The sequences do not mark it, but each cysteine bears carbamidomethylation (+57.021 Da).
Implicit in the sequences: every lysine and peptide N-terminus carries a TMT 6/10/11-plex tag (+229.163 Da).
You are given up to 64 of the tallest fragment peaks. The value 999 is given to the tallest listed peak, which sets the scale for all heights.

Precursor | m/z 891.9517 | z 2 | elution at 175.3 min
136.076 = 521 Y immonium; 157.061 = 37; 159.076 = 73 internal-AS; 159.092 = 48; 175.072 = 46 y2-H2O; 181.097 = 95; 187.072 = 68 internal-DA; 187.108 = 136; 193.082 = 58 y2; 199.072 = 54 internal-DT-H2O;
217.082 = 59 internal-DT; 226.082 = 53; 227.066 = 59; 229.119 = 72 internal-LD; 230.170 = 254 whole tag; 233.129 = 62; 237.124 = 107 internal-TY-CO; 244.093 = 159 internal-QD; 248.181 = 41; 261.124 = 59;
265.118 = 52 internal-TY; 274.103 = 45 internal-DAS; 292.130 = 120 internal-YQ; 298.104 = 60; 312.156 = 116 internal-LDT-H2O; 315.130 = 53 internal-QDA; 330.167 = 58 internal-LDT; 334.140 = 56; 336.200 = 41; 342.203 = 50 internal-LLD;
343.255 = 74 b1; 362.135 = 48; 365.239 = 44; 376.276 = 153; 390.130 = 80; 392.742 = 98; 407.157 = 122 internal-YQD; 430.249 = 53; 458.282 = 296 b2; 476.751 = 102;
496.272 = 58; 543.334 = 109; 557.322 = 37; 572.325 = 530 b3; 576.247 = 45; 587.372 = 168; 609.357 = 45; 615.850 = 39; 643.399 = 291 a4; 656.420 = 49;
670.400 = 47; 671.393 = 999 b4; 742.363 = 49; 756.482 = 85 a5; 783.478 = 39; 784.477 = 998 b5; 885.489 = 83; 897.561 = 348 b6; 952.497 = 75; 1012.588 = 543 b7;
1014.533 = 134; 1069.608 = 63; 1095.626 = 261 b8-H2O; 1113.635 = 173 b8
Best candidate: LDNVLLDTYQDASS
Match probability: 0.99
Molecular formula: C74[13C]4H124N17[15N]O29 | Precursor mass error: +0.1 ppm | Intensity explained: 74% | Measured neutral mass: 1781.889 Da

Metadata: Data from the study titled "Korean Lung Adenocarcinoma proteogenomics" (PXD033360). Taxonomy: Homo sapiens. The sample: material: lung tissue; clinical group: never-smoker lung adenocarcinoma without EGFR or ALK alteration; extract: tryptic peptides, high-pH reversed-phase fraction, global proteome; fraction: 9. Protease for the digest: trypsin. Instrument: Q Exactive (fragmentation by HCD).